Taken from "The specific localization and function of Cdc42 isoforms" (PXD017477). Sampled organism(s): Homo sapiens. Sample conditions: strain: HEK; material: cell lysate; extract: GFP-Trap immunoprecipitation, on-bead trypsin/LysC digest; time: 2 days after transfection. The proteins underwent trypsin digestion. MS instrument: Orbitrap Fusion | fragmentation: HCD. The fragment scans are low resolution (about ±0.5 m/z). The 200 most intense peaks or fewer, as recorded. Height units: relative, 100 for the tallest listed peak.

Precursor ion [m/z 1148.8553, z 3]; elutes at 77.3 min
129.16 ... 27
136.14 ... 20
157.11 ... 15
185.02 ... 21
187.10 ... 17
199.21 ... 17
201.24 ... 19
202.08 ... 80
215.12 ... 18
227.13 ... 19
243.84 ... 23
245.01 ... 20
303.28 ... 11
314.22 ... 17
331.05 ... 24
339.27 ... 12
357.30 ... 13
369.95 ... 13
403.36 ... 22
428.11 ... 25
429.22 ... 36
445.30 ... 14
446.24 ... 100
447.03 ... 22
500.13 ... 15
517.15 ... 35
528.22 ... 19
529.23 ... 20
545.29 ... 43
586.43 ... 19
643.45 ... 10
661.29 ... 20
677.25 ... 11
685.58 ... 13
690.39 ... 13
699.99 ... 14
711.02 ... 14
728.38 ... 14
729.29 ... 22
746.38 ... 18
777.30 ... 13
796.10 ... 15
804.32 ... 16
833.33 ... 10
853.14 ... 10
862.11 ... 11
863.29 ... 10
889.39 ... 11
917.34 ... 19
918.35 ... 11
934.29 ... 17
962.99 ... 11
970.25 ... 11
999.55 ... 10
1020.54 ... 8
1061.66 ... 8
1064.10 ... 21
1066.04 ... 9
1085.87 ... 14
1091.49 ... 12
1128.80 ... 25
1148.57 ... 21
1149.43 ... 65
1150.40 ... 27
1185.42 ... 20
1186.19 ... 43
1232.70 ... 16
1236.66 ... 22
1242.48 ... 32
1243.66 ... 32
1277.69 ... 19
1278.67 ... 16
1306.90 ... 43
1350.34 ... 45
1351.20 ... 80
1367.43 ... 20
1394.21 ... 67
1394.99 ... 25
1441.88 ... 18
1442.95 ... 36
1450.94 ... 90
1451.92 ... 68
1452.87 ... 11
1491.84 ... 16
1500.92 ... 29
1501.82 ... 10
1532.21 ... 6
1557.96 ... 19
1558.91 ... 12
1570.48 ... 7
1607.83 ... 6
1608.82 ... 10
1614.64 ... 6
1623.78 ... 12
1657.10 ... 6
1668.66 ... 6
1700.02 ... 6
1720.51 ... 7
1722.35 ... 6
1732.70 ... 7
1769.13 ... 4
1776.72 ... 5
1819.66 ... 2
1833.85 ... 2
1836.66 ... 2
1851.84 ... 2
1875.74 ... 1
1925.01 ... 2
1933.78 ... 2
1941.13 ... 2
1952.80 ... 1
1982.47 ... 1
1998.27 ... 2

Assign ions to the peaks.
129.16 y1-H2O
136.14 Imm-Y
185.02 b2-NH3
202.08 b2
303.28 a3
314.22 b3-NH3
331.05 b3 or y5(2+)
403.36 y3
428.11 b4-H2O
429.22 b4-NH3
446.24 b4
528.22 b5-NH3
545.29 b5
643.45 y5-H2O
661.29 y5
728.38 b7-H2O
729.29 b7-NH3
746.38 b7
833.33 b8
1091.49 y9-NH3
1236.66 y10
1242.48 y20(2+)
1306.90 y21(2+)
1350.34 y22(2+)
1441.88 y24-H2O(2+)
1450.94 y24(2+)
1557.96 y26(2+)
1607.83 y13
1833.85 y15

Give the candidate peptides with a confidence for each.
* SNEDVNSSELDEEYLIELEKNMSDEEKQK | 0.99

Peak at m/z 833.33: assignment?
m/z 833.33, ion b8, the first 8 residues (SNEDVNSS), charge 1+.

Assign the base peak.
Peak at m/z 446.24, assigned b4: the first 4 residues (SNED), charge 1+.

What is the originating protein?
Tetratricopeptide repeat protein 1 (TTC1, Q99614), residues 83 to 111.